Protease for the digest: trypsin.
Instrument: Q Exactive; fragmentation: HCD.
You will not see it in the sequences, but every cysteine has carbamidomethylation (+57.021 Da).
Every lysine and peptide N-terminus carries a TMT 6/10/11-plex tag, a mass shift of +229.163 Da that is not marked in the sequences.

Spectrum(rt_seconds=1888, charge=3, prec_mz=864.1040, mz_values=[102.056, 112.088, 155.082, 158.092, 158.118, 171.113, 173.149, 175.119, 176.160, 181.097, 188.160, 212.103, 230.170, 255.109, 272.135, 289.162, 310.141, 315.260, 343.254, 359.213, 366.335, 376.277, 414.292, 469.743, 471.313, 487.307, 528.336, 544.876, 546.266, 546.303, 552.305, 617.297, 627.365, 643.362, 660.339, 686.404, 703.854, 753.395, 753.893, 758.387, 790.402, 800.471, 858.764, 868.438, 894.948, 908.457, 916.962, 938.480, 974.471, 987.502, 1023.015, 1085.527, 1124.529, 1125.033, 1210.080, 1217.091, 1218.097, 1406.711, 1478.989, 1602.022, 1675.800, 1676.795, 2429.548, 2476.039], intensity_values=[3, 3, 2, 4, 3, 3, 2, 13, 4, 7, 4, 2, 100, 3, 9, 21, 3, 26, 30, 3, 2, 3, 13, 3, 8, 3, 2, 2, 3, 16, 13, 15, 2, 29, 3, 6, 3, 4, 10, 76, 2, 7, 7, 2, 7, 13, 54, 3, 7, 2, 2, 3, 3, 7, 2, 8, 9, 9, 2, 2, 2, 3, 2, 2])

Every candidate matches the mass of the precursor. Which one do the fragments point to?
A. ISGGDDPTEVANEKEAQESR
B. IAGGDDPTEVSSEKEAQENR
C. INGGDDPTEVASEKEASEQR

IAGGDDPTEVSSEKEAQENR (B). Matched fragment ions of the b and y series: 5 for A, 22 for B and 3 for C.

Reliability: near certain
Peak assignments:
102.056: immonium E
112.088: immonium R-NH3
158.092: y_1-NH3
175.119: y_1
230.170: intact tag
272.135: y_2-NH3
289.162: y_2
315.260: a_1
343.254: b_1
414.292: b_2
471.313: b_3
487.307: int(EK)
528.336: b_4
546.266: y_4
552.305: y_7²⁺
617.297: y_5
643.362: b_5
660.339: y_9²⁺
686.404: int(KEAQ)
703.854: y_10²⁺
753.395: y_11²⁺
758.387: b_6
868.438: y_13²⁺
908.457: y_14-NH3²⁺
916.962: y_14²⁺
938.480: b_8-H2O
974.471: y_15²⁺
987.502: b_15²⁺
1023.015: b_16²⁺
1085.527: b_9
1124.529: y_19²⁺
1406.711: y_10